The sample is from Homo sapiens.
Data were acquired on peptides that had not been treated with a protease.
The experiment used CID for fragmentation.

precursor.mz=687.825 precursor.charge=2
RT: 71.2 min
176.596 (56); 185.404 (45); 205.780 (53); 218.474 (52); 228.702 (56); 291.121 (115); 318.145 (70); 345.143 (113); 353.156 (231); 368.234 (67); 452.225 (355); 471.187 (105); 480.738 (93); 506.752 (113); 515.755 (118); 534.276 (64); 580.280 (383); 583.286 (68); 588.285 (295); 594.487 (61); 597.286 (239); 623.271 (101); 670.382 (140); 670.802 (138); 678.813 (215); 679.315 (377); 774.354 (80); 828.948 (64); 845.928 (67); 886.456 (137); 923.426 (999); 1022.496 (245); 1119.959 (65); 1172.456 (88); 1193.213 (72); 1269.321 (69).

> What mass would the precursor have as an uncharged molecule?
Using (m/z − 1.00728) × 2, the mass is 1373.635 Da.

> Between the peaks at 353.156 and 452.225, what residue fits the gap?
A difference of 99.069 is observed; it matches valine (V), residue mass 99.068.

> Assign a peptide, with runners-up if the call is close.
NTHVPSHLGSYY
ID confidence: firm, 99%
Also possible: none

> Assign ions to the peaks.
- y2, 345.143
- y8, 923.426
- y9, 1022.496
- y10(2+), 580.280
- b3, 353.156
- b4, 452.225
- b8, 886.456
- b10(2+), 515.755
- b11(2+), 597.286
- y4-H2O, 471.187
- b10-H2O(2+), 506.752
- b11-H2O(2+), 588.285
- precursor-H2O(2+), 678.813
- precursor-NH3(2+), 679.315

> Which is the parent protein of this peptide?
Friend leukemia integration 1 transcription factor (FLI1, Q01543), residues 441 to 452.

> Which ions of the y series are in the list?
y2, y8, y9 and y10.